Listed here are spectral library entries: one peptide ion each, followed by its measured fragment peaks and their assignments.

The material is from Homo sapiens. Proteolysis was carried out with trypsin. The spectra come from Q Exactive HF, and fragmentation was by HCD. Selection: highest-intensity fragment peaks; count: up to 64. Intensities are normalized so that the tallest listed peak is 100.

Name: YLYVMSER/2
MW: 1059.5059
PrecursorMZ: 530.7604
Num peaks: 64
101.071 4
102.055 11 imm. E
104.053 5 imm. M
110.072 14
120.081 44
127.087 22
129.102 21
130.086 13
136.076 100 imm. Y
143.118 5
147.113 20
155.081 28
158.092 6 y1-NH3
171.076 4
173.092 8
173.129 5
175.119 29 y1
183.149 4
189.087 6
197.129 4
199.180 7
201.123 7
215.139 15
216.042 22
216.098 4
216.523 5
217.081 7
218.150 7
235.144 5
243.134 6
244.094 6
249.160 40 a2
251.150 14
263.103 5
267.129 11
268.167 4
271.176 5
272.171 5
277.154 14 b2
278.154 5
288.203 7
379.208 14
391.189 4 y3
402.235 30
436.195 10
478.277 9
480.685 4
501.301 5
502.272 4
513.278 7
514.261 4
522.232 15 y4
533.249 23
604.284 6
621.303 16 y5
664.366 6
682.358 7
715.416 7
721.309 9
784.365 44 y6
793.409 8
799.444 5
897.449 6 y7
906.491 6
Match confidence: secure

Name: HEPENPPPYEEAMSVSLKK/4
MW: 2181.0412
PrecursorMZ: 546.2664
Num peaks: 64
101.071 15
102.055 18 imm. E
104.053 26 imm. M
110.072 24 imm. H
120.081 100
127.087 22
129.102 51 y1-H2O
130.065 11
130.087 15 y1-NH3
132.081 14
136.076 44 imm. Y
143.118 8
147.113 31 y1
155.081 13
159.092 38
159.113 8 y4+++
170.060 23
171.112 7
173.129 7
175.119 21
185.093 7
185.165 12
187.108 34
201.123 13
213.087 7
215.102 9
215.138 8
219.113 9
229.118 8
231.115 7
233.129 9
235.108 11
260.108 9
267.110 22 b2
272.172 9
277.117 9
285.134 11
305.128 12
322.154 15
341.144 8 int(PEN)
475.261 15
493.202 8 b4
515.208 7
523.713 11
536.782 11
540.226 9
565.348 7
568.756 10
569.249 11
587.317 10
607.248 32 b5
643.789 8
645.377 9
661.424 10 y6
691.352 9 y12++
702.339 11
703.918 13
712.364 11
739.882 17 y13++
792.453 9
815.430 8
828.430 7
989.440 10
1025.459 10
Match confidence: secure